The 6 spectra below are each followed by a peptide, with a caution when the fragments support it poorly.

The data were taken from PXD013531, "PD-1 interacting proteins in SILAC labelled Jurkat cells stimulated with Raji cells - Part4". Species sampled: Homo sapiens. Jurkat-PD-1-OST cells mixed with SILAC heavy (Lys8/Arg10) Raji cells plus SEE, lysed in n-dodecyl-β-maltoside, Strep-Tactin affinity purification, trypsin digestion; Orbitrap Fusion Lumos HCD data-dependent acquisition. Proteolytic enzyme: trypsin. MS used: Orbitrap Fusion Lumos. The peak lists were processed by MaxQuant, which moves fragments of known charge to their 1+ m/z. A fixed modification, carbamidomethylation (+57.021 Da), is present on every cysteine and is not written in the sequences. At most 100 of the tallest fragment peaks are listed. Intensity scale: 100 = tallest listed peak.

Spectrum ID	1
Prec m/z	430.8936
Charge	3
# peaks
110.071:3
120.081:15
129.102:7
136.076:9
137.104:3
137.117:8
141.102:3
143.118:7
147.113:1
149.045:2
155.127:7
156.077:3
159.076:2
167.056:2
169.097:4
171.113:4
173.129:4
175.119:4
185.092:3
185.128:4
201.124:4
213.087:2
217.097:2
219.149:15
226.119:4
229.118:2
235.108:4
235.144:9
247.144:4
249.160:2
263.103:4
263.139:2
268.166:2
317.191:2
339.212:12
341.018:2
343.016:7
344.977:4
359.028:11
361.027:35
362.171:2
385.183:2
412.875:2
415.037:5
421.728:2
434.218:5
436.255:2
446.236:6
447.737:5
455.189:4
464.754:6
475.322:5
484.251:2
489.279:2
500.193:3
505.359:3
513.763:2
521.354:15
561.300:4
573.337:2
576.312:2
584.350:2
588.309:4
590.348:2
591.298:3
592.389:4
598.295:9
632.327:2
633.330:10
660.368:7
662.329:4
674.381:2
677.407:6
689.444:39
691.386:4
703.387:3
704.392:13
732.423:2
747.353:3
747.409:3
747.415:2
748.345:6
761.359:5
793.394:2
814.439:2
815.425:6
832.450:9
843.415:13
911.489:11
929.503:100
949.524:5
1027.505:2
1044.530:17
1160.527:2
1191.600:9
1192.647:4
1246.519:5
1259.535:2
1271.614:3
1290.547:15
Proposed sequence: VFDPQNDK(+8.01)PSK(+8.01)
Match probability: 0.99
Mass error: +0.2 ppm
Protein's organism: Homo sapiens
Neutral mass: 1289.659 Da
Identified fragments: 120.081 = Imm-F, 137.117 = y1-H2O, 155.127 = y1, 219.149 = a2, 247.144 = b2, 339.212 = y3, 362.171 = b3, 455.189 = int DPQN, 475.322 = y4, 513.763 = y9-H2O^2, 590.348 = y5, 591.298 = int PQNDK(+8.01), 704.392 = y6, 814.439 = y7-H2O, 815.425 = y7-NH3, 832.450 = y7, 911.489 = y8-H2O, 929.503 = y8, 1027.505 = y9-NH3, 1044.530 = y9, 1191.600 = y10

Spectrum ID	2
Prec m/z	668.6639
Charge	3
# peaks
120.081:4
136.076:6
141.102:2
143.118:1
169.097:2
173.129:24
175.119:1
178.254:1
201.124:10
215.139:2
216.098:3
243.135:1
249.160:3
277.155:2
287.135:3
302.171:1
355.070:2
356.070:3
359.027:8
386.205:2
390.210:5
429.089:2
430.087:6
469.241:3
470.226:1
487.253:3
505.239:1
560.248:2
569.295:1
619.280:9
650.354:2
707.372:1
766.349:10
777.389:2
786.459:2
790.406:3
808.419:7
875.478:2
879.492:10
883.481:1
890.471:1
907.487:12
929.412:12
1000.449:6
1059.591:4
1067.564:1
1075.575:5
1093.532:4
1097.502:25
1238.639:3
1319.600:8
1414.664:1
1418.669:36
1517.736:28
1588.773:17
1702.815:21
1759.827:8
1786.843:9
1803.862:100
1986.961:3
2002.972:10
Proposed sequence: unassigned
Neutral mass: 2002.970 Da

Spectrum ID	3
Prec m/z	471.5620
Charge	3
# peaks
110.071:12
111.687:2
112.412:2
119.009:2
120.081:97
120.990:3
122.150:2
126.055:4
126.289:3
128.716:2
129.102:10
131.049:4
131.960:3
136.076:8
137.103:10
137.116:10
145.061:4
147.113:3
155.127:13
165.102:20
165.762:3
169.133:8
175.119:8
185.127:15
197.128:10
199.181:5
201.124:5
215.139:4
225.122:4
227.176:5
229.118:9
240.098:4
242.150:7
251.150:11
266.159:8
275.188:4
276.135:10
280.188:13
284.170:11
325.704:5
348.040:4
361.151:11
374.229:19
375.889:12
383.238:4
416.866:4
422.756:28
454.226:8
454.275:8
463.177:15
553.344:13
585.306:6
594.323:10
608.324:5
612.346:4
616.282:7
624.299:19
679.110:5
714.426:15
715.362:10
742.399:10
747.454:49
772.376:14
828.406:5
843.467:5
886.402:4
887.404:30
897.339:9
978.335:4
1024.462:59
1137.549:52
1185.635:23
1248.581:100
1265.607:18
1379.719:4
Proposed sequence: FQLHDCTQVEK(+8.01)
Match probability: 0.99
Mass error: -0.3 ppm
Protein's organism: Homo sapiens
Neutral mass: 1411.664 Da
Identified fragments: 110.071 = Imm-H, 120.081 = Imm-F, 137.116 = y1-H2O, 155.127 = y1, 201.124 = int VE-CO, 229.118 = int VE, 242.150 = int QL, 251.150 = int LH, 266.159 = y2-H2O, 276.135 = b2, 284.170 = y2, 383.238 = y3, 612.346 = y5, 624.299 = y10-H2O^2, 772.376 = y6, 887.404 = y7, 1024.462 = y8, 1137.549 = y9, 1248.581 = y10-NH3, 1265.607 = y10

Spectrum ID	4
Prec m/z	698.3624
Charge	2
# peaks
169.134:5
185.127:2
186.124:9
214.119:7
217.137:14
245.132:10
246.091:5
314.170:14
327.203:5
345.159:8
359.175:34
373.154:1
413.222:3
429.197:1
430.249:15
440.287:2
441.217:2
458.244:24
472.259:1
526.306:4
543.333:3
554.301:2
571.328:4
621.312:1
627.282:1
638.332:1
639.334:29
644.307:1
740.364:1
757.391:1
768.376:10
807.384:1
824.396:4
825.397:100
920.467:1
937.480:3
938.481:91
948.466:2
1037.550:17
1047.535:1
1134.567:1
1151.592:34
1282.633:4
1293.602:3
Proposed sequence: IMNVIGEPIDER(+10.01)
Match probability: 0.99
Mass error: -0.1 ppm
Protein's organism: Homo sapiens
Neutral mass: 1394.710 Da
Identified fragments: 185.127 = y1, 186.124 = int NV-CO, 214.119 = int NV, 217.137 = a2, 245.132 = b2, 246.091 = int MN, 314.170 = y2, 327.203 = int NVI, 345.159 = int MNV, 359.175 = b3, 429.197 = y3, 430.249 = a4, 441.217 = b4-NH3, 458.244 = b4, 543.333 = a5, 554.301 = b5-NH3, 571.328 = b5, 639.334 = y5, 740.364 = b7-NH3, 757.391 = b7, 768.376 = y6, 807.384 = y7-H2O, 825.397 = y7, 920.467 = y8-H2O, 938.481 = y8, 1037.550 = y9, 1134.567 = y10-NH3, 1151.592 = y10, 1282.633 = y11

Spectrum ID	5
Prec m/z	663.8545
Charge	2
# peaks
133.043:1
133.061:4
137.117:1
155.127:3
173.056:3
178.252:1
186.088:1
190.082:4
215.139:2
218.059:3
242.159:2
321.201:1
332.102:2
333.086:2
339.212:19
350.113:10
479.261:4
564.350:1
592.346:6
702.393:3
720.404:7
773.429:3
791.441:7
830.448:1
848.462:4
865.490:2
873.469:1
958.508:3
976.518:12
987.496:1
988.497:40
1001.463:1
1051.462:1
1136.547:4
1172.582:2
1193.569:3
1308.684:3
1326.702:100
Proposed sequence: IR(+10.01)YESLTDPSK(+8.01)
Match probability: 0.70
Neutral mass: 1325.694 Da
Identified fragments: 137.117 = y1-H2O, 155.127 = y1, 242.159 = y2, 321.201 = y3-H2O, 339.212 = y3, 873.469 = b7, 988.497 = b8, 1172.582 = b10, 1326.702 = prec

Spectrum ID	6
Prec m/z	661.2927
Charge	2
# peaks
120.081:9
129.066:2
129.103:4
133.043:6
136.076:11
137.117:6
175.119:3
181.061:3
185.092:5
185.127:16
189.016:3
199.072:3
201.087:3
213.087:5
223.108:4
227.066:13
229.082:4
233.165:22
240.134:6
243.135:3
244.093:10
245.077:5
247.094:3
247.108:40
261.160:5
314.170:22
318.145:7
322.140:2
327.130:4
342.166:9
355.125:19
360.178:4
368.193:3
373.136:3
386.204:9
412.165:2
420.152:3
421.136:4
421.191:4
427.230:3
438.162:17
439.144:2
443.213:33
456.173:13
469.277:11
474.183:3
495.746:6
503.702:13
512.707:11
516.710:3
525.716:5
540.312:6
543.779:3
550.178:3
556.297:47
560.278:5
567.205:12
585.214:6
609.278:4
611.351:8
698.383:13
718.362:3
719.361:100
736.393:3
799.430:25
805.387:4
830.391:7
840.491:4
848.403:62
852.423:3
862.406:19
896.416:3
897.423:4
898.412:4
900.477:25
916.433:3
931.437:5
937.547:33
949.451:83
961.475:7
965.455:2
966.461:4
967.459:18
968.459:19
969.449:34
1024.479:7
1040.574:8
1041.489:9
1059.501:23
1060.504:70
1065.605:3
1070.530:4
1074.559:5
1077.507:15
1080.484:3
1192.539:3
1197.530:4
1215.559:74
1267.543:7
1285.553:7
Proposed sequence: EDQTEYLEER(+10.01)
Match probability: 0.99
Mass error: -0.0 ppm
Neutral mass: 1320.571 Da
Identified fragments: 136.076 = Imm-Y, 185.127 = y1, 227.066 = b2-H2O, 245.077 = b2, 314.170 = y2, 355.125 = b3-H2O, 373.136 = b3, 443.213 = y3, 456.173 = b4-H2O, 474.183 = b4, 556.297 = y4, 585.214 = b5-H2O, 719.361 = y5, 830.391 = y6-H2O, 848.403 = y6, 931.437 = y7-H2O, 949.451 = y7, 1059.501 = y8-H2O, 1077.507 = y8, 1192.539 = y9